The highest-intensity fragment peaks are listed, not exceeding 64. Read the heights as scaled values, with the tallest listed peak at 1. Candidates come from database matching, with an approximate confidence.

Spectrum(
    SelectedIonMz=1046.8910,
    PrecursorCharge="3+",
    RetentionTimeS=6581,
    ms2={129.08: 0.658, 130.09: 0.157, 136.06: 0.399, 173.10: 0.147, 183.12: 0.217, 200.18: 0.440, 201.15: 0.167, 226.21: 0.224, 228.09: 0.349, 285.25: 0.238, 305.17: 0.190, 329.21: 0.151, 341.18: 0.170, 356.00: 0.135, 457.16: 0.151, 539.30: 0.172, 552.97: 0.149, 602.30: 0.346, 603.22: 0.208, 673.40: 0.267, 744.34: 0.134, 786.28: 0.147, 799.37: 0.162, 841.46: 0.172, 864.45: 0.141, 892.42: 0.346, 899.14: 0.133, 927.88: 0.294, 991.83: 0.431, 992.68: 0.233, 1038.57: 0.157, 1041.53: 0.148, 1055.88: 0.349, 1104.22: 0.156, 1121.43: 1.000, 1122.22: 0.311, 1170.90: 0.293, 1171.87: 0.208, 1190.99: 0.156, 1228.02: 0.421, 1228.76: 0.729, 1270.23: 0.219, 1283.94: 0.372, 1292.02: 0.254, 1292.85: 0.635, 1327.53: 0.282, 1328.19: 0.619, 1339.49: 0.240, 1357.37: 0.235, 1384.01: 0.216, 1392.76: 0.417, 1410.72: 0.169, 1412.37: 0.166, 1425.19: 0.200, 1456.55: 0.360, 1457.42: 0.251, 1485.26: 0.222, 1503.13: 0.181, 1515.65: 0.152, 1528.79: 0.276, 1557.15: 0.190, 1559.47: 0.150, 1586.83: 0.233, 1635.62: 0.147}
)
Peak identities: 305.17 = y3 +SAK, 602.30 = y6 +PTV, 673.40 = y7 +A, 841.46 = y17++, 892.42 = y18++ +T, 927.88 = y19++ +A, 991.83 = y20++ +Q, 1055.88 = y21++ +Q, 1121.43 = y22++ +M, 1170.90 = y23++ +V, 1228.02 = y24++ +D, 1292.02 = y25++ +Q, 1328.19 = y26++ +A, 1456.55 = y29++ +GAE, 228.09 = b2 +NL, 285.25 = b3 +G, 356.00 = b4 +A, 799.37 = b8, 1041.53 = b20++, 129.08 = y1-H2O, 539.30 = b6-NH3, 1339.49 = b13-NH3, 457.16 = a5, 200.18 = a2 or y2-H2O, 786.28 = b15++ or y8, 1384.01 = y14 or y27-NH3++
Leading candidate: NLGAEAQDVMQQATNAILRGGTILAPTVSAK
Estimated confidence: 99%
Close rivals: n/a
Modified residues: none
Elemental formula: C133H228N40O45S
Mass error: +0.3 ppm
Bonds covered: 17 of 30
Measured neutral mass: 3137.651 Da

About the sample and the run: Taxon: Xenopus laevis. The protease here was trypsin. Instrument = Orbitrap Fusion; fragmentation = HCD. Low-resolution MS/MS; allow 0.5 m/z on fragment masses.